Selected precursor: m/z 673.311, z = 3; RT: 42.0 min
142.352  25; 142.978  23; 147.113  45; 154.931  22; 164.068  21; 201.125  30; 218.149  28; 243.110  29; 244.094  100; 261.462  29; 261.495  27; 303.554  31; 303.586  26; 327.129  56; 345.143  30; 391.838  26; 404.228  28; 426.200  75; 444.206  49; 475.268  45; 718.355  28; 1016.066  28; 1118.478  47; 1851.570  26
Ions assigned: 244.094 b2 | 426.200 b4-H2O | 327.129 b3-H2O | 444.206 b4 | 1118.478 y10 | 147.113 y1 | 475.268 y4 | 201.125 y2-NH3 | 345.143 b3 | 243.110 QN internal | 718.355 y6 | 218.149 y2 | 404.228 y3
Top hit: DQTVIQNTDGNNNEAWAK
Estimated confidence: 99%
Modified residues: none | Molecular formula: C83H128N26O33 | Calculated mass: 2016.9137 Da | Share of listed intensity explained: 67% | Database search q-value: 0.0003 | From protein: Serotransferrin (TF, Q29443) | Location: 561-578 | Neutral mass: 2016.911 Da | Order not shown by the fragments: D1-Q2, I5-T8, D9-N12, N13-E14

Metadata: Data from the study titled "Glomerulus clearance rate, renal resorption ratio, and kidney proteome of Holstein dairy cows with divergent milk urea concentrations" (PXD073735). Sample source (organism): Bos taurus. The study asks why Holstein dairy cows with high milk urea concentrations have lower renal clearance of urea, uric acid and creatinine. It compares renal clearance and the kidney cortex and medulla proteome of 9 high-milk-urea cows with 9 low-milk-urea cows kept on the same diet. Experimental condition: strain: German Holstein; material: kidney cortex and medulla; medium: total mixed ration, 15% crude protein. The digesting enzyme was trypsin. The measurements were made on Q Exactive HF.